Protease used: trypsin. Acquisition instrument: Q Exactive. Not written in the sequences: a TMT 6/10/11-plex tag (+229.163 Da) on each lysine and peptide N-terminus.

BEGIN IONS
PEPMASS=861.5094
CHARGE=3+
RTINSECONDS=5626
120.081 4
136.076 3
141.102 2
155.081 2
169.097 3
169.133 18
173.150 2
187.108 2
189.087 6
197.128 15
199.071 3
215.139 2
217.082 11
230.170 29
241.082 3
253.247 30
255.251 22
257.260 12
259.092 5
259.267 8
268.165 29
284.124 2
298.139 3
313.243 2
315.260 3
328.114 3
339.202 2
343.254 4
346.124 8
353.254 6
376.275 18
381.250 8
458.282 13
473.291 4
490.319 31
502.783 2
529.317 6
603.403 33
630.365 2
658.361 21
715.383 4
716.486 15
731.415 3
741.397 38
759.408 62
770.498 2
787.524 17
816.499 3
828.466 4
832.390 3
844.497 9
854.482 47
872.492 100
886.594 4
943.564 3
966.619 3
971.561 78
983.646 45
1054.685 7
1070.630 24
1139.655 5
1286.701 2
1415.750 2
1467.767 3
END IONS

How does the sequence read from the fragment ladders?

The precursor sits at m/z 861.5094 with charge 3+, so the neutral mass is 2581.506 Da.

y fragments, read from the C-terminus, starting with one water and one proton (19.018):
y1 376.275: +357.257 = K(+229.16)
y2 490.319: +114.044 = N
y3 603.403: +113.084 = L/I
y4 716.486: +113.083 = L/I
y5 787.524: +71.038 = A
y6 886.594: +99.070 = V
y7 983.646: +97.052 = P
y8 1054.685: +71.039 = A
From the last y ion up to MH+: 1527.83 = a gap, left open

The b ions, taken from the N-terminus, build up from a proton (1.007):
b1 343.254: +342.247 = L/I with the terminal +229.16
b2 458.282: +115.028 = D
b3 529.317: +71.035 = A
b4 658.361: +129.044 = E
b5 759.408: +101.047 = T
b6 872.492: +113.084 = L/I
b7 971.561: +99.069 = V
b8 1070.630: +99.069 = V
b10 1286.701: +216.071 = tentatively D + T, or E + S, order unknown
b11 1415.750: +129.049 = E

Joining the ladders at b 1415.750 and y 1054.685: 113.09 = L/I

Combined: LDAETLVV{216.071}ELAPVALLNK. These steps give only the mass of each gap. I and L are not distinguished.

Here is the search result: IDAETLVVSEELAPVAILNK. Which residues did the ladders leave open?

216.071: SE, 216.075 by calculation
Calculated mass 2581.498 Da; observed 2581.506 Da.

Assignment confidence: confident, 99%
Fragment annotation:
m/z 376.275: y1
m/z 490.319: y2
m/z 603.403: y3
m/z 716.486: y4
m/z 787.524: y5
m/z 886.594: y6
m/z 983.646: y7
m/z 1054.685: y8
m/z 343.254: b1
m/z 458.282: b2
m/z 529.317: b3
m/z 658.361: b4
m/z 759.408: b5
m/z 872.492: b6
m/z 971.561: b7
m/z 1070.630: b8
m/z 1286.701: b10
m/z 1415.750: b11
m/z 473.291: y2-NH3
m/z 770.498: y5-NH3
m/z 966.619: y7-NH3
m/z 741.397: b5-H2O
m/z 854.482: b6-H2O
m/z 1139.655: b9-H2O
m/z 315.260: a1
m/z 630.365: a4
m/z 731.415: a5
m/z 844.497: a6
m/z 943.564: a7
m/z 141.102: AP-CO internal
m/z 169.097: AP internal
m/z 169.133: PV-CO internal
m/z 187.108: VS internal
m/z 189.087: SE-CO internal
m/z 197.128: PV internal
m/z 199.071: SE-H2O internal
m/z 215.139: TL internal
m/z 217.082: SE internal
m/z 241.082: EE-H2O internal
m/z 259.092: EE internal
m/z 268.165: APV internal
m/z 328.114: SEE-H2O internal
m/z 339.202: APVA internal
m/z 346.124: SEE internal
m/z 381.250: LAPV internal
m/z 230.170: intact tag